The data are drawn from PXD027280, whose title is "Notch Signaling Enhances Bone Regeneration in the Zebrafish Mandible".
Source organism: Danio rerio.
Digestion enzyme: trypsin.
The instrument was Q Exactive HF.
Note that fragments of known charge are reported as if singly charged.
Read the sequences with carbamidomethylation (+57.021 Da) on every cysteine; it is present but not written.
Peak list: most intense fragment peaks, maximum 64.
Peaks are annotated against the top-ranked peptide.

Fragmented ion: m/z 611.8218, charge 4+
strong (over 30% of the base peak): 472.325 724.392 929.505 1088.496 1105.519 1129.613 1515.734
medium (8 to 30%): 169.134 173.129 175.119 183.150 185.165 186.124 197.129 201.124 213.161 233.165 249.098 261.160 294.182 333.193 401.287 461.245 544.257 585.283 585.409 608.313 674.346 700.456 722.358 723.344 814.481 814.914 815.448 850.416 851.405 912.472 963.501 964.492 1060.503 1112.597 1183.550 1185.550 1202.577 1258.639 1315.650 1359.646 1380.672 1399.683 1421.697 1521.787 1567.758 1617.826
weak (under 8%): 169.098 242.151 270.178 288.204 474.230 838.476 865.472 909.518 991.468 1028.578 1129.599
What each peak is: 173.129 is internal IS-CO, 175.119 is y1, 201.124 is internal IS, 249.098 is b2-NH3, 288.204 is y2, 401.287 is y3, 472.325 is y4, 544.257 is b9-H2O++, 585.283 is b5-H2O, 585.409 is y5, 814.481 is y7, 912.472 is y8-NH3, 929.505 is y8, 991.468 is b8, 1028.578 is y9, 1088.496 is b9-NH3, 1105.519 is b9, 1112.597 is y10-NH3, 1129.613 is y10, 1185.550 is b10-NH3, 1202.577 is b10, 1315.650 is b11, 1399.683 is b12-NH3
Peptide: QHISHPQYNPITVDNDIALLR
How sure: 99%
Lower-ranked matches: nothing close
Mods: none
Formula: C108H170N32O33
Monoisotopic mass: 2443.2608 Da
Matched intensity: 46%